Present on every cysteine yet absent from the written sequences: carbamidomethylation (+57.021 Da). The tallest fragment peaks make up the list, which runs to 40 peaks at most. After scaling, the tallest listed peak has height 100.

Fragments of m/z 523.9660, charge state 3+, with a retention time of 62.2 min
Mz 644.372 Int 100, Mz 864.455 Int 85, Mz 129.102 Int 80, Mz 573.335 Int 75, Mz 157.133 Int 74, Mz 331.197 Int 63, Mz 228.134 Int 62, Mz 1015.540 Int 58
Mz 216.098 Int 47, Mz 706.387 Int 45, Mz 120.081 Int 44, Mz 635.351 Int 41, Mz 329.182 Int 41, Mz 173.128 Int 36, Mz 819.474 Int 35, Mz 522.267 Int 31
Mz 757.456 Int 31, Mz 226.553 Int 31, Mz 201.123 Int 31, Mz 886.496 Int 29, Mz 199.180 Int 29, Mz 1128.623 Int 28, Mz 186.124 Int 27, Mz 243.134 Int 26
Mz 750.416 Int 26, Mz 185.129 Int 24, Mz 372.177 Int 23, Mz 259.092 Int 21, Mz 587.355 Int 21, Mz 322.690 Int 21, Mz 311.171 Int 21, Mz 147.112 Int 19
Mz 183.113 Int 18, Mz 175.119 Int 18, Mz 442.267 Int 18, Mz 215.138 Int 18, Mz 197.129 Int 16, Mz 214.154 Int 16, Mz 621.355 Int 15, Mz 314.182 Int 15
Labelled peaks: 147.112 y1; 331.197 y3; 573.335 y6; 644.372 y7; 322.690 y7++; 757.456 y8; 886.496 y9; 1015.540 y10; 1128.623 y11; 621.355 y12++; 201.123 b2; 329.182 b3; 442.267 b4; 129.102 y1-H2O; 183.113 b2-H2O; 311.171 b3-H2O; 173.128 a2; 157.133 int(LA-CO); 185.129 int(LA); 186.124 int(GK); 215.138 int(IE-CO); 216.098 int(SQ); 243.134 int(IE); 259.092 int(EE); 314.182 int(AGGK); 372.177 int(IEE)
Match: LSQLIEELAGGKPSK (confidence 0.99)
Modified residues: none | Precursor error: -0.8 ppm | Cleavages seen: 10 of 14 | Taxon: Fervidobacterium pennivorans | Precursor neutral mass: 1568.876 Da | Residues the ladder does not order: L1-S2, G10-K12, P13-S14

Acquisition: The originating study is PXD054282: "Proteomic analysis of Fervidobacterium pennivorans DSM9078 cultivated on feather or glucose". The sample analysed here came from Fervidobacterium pennivorans DSM 9078. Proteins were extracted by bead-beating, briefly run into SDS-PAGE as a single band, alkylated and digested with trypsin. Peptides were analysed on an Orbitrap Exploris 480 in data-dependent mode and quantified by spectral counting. The peptides come from proteins digested with trypsin. Data were collected on Orbitrap Exploris 480.